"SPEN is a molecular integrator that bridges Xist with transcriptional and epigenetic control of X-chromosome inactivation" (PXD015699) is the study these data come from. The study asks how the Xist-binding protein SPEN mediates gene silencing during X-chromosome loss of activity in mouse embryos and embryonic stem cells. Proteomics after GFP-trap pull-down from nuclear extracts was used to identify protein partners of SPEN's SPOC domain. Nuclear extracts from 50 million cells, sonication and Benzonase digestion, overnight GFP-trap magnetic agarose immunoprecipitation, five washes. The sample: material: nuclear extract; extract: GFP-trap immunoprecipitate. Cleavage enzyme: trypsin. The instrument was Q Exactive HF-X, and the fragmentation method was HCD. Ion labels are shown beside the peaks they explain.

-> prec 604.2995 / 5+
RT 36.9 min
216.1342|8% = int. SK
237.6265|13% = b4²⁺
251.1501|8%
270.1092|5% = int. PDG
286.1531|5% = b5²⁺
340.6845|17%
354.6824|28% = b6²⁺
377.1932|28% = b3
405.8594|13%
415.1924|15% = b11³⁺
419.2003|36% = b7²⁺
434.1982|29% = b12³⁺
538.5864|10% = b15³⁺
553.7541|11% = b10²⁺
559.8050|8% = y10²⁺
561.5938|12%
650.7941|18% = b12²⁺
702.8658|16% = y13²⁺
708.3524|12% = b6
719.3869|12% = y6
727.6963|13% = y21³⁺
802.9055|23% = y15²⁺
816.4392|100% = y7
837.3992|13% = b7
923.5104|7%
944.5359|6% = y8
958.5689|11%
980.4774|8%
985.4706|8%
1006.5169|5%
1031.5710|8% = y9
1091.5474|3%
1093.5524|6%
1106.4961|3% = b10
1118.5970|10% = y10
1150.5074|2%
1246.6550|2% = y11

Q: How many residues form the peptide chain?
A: It contains 28 residues.

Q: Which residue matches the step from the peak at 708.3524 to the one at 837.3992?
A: Taking the difference yields 129.0468, in agreement with glutamate (E), residue mass 129.0426.

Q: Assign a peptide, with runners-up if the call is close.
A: RYGPPHEPDGHGLAESAQSSKPSNVMLR (confidence 0.99)

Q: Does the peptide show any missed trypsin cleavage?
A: The count is 1, after R1.